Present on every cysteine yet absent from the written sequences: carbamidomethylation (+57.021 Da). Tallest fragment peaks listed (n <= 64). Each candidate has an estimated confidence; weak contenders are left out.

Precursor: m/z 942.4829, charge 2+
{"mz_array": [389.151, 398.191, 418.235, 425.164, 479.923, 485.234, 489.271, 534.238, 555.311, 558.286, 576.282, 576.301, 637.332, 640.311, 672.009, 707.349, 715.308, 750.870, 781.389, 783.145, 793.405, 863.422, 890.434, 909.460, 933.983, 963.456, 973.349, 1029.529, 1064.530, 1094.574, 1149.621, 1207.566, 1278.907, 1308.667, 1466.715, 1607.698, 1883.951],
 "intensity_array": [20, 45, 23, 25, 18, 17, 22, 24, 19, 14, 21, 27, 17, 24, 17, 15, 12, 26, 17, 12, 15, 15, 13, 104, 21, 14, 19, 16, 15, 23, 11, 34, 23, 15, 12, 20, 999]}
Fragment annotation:
y4: 418.235
y5: 489.271
y6-H2O: 558.286
y6: 576.301
y7: 707.349
p-NH3 2+: 933.983
b12: 1308.667
b14: 1466.715
Proposed peptide: EVRPALEDLPGMSAEAAK, probability 60%

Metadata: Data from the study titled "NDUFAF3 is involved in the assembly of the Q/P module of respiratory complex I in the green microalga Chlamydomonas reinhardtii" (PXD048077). The sample under study is from Chlamydomonas reinhardtii. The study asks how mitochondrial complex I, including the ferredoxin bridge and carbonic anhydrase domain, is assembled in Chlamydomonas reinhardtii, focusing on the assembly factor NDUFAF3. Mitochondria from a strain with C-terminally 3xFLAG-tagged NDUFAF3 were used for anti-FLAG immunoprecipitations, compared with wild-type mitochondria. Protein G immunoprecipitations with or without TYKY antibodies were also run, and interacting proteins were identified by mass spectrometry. Sample conditions: material: purified mitochondria; extract: immunoprecipitation eluate. The enzyme used for digestion was trypsin. The instrument used was Q Exactive.